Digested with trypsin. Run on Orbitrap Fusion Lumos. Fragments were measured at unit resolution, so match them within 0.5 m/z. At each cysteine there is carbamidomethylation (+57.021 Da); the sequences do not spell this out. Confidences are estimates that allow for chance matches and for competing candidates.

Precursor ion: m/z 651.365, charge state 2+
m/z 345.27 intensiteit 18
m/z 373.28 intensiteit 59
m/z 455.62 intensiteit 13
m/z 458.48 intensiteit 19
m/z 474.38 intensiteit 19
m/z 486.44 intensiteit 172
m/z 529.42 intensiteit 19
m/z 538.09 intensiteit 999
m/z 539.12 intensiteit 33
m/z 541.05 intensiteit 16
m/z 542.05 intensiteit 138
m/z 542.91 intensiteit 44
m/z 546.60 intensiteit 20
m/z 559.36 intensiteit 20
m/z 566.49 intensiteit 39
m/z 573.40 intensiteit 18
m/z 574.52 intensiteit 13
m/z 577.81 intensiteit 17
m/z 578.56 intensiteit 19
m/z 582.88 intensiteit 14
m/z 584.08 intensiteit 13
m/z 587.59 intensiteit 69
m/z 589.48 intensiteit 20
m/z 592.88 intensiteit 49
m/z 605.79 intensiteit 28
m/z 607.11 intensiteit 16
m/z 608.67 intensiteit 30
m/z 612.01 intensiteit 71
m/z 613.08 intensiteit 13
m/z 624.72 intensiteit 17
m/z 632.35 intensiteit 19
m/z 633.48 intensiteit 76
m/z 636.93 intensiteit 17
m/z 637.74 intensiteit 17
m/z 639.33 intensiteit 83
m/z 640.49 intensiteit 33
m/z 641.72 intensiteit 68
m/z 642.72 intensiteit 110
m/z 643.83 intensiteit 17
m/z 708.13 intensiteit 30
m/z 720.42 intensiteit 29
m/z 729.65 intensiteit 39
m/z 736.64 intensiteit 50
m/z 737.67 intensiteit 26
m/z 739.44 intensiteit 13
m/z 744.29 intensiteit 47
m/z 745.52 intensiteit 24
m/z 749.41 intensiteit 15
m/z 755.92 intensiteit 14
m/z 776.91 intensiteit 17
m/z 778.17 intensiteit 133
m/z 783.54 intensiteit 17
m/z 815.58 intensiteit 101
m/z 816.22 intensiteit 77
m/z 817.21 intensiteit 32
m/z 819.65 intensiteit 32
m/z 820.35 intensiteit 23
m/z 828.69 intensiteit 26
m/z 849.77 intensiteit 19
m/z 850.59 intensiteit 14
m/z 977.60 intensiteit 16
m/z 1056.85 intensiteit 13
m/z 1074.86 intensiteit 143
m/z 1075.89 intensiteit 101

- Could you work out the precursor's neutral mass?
  M = (m/z − 1.00728) × 2 = 1300.715 Da.

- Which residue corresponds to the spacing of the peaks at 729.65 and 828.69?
  Gap 99.04: valine (V), residue mass 99.07.

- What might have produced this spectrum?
  GAVPQLYVDLAR (prob. 0.99)

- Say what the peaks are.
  {"y9++": 538.09, "b6": 566.49, "y10++": 587.59, "prec-H2O++": 642.72, "b7": 729.65, "y6": 736.64, "y6 13C": 737.67, "b8": 828.69, "y9": 1074.86, "y9 13C": 1075.89}

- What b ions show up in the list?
  b6, b7 and b8.

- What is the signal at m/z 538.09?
  The peak at m/z 538.09 belongs to y9++, i.e. the last 9 residues (PQLYVDLAR), charge 2+.